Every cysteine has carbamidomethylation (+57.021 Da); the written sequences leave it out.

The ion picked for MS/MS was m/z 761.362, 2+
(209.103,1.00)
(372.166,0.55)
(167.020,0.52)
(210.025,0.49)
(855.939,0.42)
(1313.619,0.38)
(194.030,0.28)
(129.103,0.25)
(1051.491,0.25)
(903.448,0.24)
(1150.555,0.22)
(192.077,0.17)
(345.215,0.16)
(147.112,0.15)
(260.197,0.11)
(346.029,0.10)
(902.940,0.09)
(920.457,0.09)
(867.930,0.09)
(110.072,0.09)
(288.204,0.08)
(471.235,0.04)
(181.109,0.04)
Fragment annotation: y1 +K at 147.11, y8 at 920.46, y9 +M at 1051.49, y10 +V at 1150.56, y11 +Y at 1313.62, b2 +AH at 209.10, b3 +Y at 372.17, b4 +V at 471.24, y1-18 at 129.10, a2 at 181.11, Imm-H at 110.07
Plausible peptides:
1. AHYVMLNVECTGK (probable, 90%)
Modifications: only the fixed ones
Formula: C65H104N18O20S2
Calculated mass: 1520.7116 Da
Intensity explained: 53%
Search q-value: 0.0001
Protein: Small ribosomal subunit protein bS6 (rpsF, Q88DE8)
Location: 57-69
Measured neutral mass: 1520.709 Da
Residues whose order the peaks leave open: A1-H2, L6-G12

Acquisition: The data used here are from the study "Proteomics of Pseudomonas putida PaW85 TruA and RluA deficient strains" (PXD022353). The sample under study is from Pseudomonas putida KT2440. Conditions of this sample: strain: PaW85 (KT2440 isogenic); material: whole cells; genotype: truA deletion; medium: M9 glucose + casamino acids; time: mid-log phase. enzyme=trypsin. The instrument was LTQ Orbitrap XL.